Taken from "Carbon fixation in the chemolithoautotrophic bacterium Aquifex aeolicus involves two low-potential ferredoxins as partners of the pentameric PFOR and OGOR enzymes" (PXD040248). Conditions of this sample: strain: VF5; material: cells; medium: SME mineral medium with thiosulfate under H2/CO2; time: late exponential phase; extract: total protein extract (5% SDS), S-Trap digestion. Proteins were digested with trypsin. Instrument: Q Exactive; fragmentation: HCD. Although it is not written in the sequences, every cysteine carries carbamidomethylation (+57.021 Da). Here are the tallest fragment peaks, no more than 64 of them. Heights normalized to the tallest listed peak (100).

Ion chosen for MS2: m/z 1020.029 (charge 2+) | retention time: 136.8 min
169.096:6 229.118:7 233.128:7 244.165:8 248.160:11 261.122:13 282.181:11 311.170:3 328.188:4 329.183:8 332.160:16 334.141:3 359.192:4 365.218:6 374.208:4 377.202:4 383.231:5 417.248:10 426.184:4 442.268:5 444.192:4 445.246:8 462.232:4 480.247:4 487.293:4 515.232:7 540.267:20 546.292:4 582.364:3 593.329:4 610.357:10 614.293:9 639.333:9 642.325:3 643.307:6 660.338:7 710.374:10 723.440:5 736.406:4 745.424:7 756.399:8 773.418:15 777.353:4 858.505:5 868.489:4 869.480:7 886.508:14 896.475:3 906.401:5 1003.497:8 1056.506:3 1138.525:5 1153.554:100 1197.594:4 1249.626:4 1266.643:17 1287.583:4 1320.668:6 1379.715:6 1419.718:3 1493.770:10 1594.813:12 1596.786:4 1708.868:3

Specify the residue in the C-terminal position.
Lysine (K).

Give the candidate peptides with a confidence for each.
YPALTNLIPCSVAVYETK
Confidence: 0.99

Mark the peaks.
y2 248.160; y3 377.202; y4 540.267; y5 639.333; y6 710.374; y8 896.475; y9 1056.506; y10 1153.554; y11 1266.643; y12 1379.715; y13 1493.770; y14 1594.813; b2 261.122; b3 332.160; b4 445.246; b5 546.292; b6 660.338; b7 773.418; b8 886.508; y3-H2O 359.192; y11-NH3 1249.626; b6-H2O 642.325; b6-NH3 643.307; b7-NH3 756.399; b8-H2O 868.489; b8-NH3 869.480; a2 233.128; a4 417.248; a7 745.424; a8 858.505; internal PA 169.096; internal PAL 282.181; internal LTN-H2O 311.170; internal LTN 329.183; internal PALT 383.231; internal LTNL 442.268; internal PCSV 444.192; internal PCSVA 515.232; internal PALTNL 610.357; internal PCSVAV 614.293

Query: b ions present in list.
b2, b3, b4, b5, b6, b7 and b8.

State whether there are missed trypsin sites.
None were missed.